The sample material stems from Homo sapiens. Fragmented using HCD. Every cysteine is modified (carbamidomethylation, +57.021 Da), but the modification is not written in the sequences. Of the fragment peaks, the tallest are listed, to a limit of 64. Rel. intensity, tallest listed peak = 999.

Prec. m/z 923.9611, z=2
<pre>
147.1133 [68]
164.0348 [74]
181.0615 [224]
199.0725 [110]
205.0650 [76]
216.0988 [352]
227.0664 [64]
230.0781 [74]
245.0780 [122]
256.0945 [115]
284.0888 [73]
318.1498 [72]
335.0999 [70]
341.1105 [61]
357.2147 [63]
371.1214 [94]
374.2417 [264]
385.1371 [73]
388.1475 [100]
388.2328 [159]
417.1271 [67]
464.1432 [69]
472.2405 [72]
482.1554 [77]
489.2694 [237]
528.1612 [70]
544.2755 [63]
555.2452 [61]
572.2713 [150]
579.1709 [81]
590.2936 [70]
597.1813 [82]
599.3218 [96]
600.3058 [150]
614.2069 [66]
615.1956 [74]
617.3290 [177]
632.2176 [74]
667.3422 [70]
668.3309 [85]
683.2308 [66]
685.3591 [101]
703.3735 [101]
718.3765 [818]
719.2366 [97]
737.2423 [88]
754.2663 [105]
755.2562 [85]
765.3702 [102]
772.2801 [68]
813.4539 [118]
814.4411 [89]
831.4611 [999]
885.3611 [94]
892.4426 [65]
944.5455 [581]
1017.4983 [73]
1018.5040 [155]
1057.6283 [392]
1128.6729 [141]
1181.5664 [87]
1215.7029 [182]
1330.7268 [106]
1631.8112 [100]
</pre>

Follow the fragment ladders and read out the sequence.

Given a precursor m/z of 923.9611 and a charge of 2+, the neutral mass equals 1845.908 Da.

The y ladder begins at 19.018 (water plus a proton) and is read from the C-terminus:
y1 147.1133: +128.0955 = K
y3 374.2417: +227.1284 = a gap consistent with A + R, or L/I + N, or Q + V
y4 489.2694: +115.0277 = D
y5 617.3290: +128.0596 = Q
y6 718.3765: +101.0475 = T
y7 831.4611: +113.0846 = L/I
y8 944.5455: +113.0844 = L/I
y9 1057.6283: +113.0828 = L/I
y10 1128.6729: +71.0446 = A
y11 1215.7029: +87.0300 = S
y12 1330.7268: +115.0239 = D
y? 1631.8112: +301.0844 = an open gap
The last y ion falls 215.10 short of MH+, which corresponds to a gap consistent with N + T, or Q + S

The b-ion series, read from the N-terminus, with a start of 1.007 (one proton):
b2 216.0988: +215.0915 = a gap consistent with N + T, or Q + S
b4 388.1475: +172.0487 = a gap consistent with D + G
b6 632.2176: +244.0701 = a gap consistent with D + E, or M(+15.99) + P

b 388.1475 plus y 1330.7268 differs from the neutral mass plus two protons by 129.05 = E

Combined: [gap 215.0915][gap 172.0487]EDSALLLTQD[gap 227.1284]K. These steps give only the mass of each gap. I and L are not distinguished.

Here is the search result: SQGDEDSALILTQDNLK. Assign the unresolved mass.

215.0915: SQ, 215.091 by calculation
172.0487: GD, 172.048 by calculation
227.1284: NL, 227.127 by calculation
Its calculated mass is 1845.896 Da, and the precursor gives 1845.908.

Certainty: 0.99
Fragment matches:
y1 147.1133
b2-NH3 199.0725
b2 216.0988
internal DE-H2O 227.0664
internal DN 230.0781
internal DE 245.0780
b3-NH3 256.0945
y3-NH3 357.2147
b4-NH3 371.1214
y3 374.2417
b4 388.1475
internal GDED 417.1271
y4-NH3 472.2405
y4 489.2694
y5-H2O 599.3218
y5-NH3 600.3058
b6-H2O 614.2069
b6-NH3 615.1956
y5 617.3290
b6 632.2176
y6 718.3765
b8-H2O 772.2801
y7-H2O 813.4539
y7-NH3 814.4411
y7 831.4611
b9-H2O 885.3611
y8 944.5455
y9 1057.6283
y10 1128.6729
y11 1215.7029
y12 1330.7268
y15 1631.8112